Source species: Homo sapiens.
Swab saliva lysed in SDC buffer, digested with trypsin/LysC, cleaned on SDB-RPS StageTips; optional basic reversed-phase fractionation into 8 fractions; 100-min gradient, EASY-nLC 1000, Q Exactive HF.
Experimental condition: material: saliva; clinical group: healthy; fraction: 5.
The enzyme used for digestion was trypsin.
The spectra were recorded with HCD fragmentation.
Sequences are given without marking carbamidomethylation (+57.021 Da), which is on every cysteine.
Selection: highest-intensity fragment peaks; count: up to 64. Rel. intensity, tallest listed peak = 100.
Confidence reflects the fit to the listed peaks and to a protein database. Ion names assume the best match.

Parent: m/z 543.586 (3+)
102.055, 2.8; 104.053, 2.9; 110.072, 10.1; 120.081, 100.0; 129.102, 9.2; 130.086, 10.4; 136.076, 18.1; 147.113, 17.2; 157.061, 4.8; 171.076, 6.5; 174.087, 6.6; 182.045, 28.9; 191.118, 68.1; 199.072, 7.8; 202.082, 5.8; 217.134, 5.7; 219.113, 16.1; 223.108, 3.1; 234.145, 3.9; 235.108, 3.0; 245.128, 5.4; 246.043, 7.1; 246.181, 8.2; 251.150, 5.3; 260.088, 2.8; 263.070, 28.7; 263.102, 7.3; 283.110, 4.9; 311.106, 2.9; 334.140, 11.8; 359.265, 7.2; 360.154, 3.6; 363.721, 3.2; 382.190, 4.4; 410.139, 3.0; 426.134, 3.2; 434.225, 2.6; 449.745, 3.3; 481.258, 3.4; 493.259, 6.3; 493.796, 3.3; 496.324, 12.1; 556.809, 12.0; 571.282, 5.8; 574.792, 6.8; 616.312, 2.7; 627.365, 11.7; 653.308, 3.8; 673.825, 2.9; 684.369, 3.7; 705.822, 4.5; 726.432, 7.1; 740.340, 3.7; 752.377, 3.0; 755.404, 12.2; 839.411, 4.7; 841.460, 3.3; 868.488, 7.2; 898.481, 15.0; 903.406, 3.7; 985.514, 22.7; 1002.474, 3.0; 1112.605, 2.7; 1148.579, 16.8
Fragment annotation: y1 +K (147.113), y2 +V (246.181), y3 +L (359.265), y4 +H (496.324), y5 +M (627.365), y6 +V (726.432), y6^2 (363.721), y7 +D (841.460), y8 +G (898.481), y8^2 (449.745), y9 +S (985.514), y9^2 (493.259), y10 +Y (1148.579), y10^2 (574.792), y12^2 +DM(+15.99) (705.822), b2 +AF (219.113), b3 +D (334.140), y1-18 (129.102), y1-17 (130.086), y12-64^2 (673.825), a2 (191.118), internal FD-28 (235.108), internal HL (251.150), internal SGD (260.088), internal DM(+15.99) (263.070), internal FD (263.102), internal M(+15.99)Y-28 (283.110), internal M(+15.99)Y (311.106), internal MHL (382.190), internal FDM(+15.99) (410.139), internal DM(+15.99)Y (426.134), internal VMHL (481.258), imm(M) (104.053), imm(H) (110.072), imm(F) (120.081), imm(Y) (136.076)
What it could be:
1. AFDM(+15.99)YSGDVMHLVK, probability 0.99
Monoisotopic mass: 1627.7375 Da; Matched intensity: 74%; Bond coverage: 12 of 13; From protein: Protein FAM3D (FAM3D, Q96BQ1); Protein positions: 118-131; Observed mass: 1627.736 Da